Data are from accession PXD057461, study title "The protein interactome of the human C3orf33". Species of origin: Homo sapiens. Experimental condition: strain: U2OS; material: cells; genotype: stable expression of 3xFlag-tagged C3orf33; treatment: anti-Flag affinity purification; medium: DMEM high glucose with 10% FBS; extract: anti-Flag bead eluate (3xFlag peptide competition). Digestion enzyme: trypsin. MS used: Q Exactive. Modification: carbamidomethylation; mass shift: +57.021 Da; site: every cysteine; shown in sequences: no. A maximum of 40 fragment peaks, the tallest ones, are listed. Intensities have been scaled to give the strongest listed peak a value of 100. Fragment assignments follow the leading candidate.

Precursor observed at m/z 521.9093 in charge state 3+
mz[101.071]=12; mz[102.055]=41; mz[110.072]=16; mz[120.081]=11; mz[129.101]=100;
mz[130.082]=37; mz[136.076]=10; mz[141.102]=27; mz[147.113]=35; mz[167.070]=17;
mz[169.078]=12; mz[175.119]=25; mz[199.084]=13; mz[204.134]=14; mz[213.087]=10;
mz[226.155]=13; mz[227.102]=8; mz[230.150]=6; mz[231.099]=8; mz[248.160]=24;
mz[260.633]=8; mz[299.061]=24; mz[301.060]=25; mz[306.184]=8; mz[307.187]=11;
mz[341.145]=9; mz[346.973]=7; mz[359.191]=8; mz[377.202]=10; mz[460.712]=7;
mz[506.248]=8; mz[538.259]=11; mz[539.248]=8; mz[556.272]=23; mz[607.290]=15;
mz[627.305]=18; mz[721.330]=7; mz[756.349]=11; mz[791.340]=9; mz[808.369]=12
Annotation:
immonium E	102.055
y1-H2O	129.101
y1	147.113
b2	226.155
y2-H2O	230.150
y2	248.160
internal PEN	341.145
y3-H2O	359.191
y3	377.202
y4	506.248
b5-H2O	538.259
b5-NH3	539.248
b5	556.272
y5	607.290
b6	627.305
y6	721.330
b7	756.349
y7-NH3	791.340
y7	808.369
Candidate: KPENSAESNTEETK 0.99
Molecular formula: C62H102N18O29
Monoisotopic mass: 1562.7060 Da
Precursor mass error: +0.0 ppm
Share of listed intensity explained: 54%
Backbone bonds with an ion: 10 of 13
Source protein: Protein SAAL1 (SAAL1, Q96ER3)
Position in protein: 369-382
Species: Homo sapiens
Stretches of unproven order: K1-P2, E3-S5